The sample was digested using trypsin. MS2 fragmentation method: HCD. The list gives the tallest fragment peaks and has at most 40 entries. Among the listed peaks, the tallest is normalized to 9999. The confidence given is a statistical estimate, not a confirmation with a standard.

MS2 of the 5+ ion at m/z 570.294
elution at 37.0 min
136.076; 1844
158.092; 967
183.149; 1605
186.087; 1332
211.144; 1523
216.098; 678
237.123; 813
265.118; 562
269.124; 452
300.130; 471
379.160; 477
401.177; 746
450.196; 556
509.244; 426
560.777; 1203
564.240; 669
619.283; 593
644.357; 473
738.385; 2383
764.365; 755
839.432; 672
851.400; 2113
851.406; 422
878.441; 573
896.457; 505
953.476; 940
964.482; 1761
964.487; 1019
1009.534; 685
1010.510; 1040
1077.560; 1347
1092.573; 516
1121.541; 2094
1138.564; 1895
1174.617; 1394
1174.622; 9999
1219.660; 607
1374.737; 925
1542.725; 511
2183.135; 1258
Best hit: YTNANTPDRLQQASLPLLSNTNC(+57.02)KK 99%
PTMs: carbamidomethylation on C23
Chemical formula: C120H199N37O41S
Calculated mass: 2846.4345 Da
Bond coverage: 11 of 24
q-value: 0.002
Observed mass: 2846.434 Da
Marked peaks: [(764.365, "y6"), (851.406, "y7"), (964.487, "y8"), (1077.560, "y9"), (1174.622, "y10"), (644.357, "y11^2"), (1374.737, "y12"), (265.118, "b2"), (379.160, "b3"), (450.196, "b4"), (564.240, "b5"), (1542.725, "b14-18"), (237.123, "a2"), (158.092, "internal-NA-28"), (183.149, "internal-LP-28"), (186.087, "internal-NA"), (211.144, "internal-LP"), (216.098, "internal-TN"), (300.130, "internal-NAN"), (401.177, "internal-TNAN"), (738.385, "internal-PDRLQQ"), (136.076, "immonium Y")]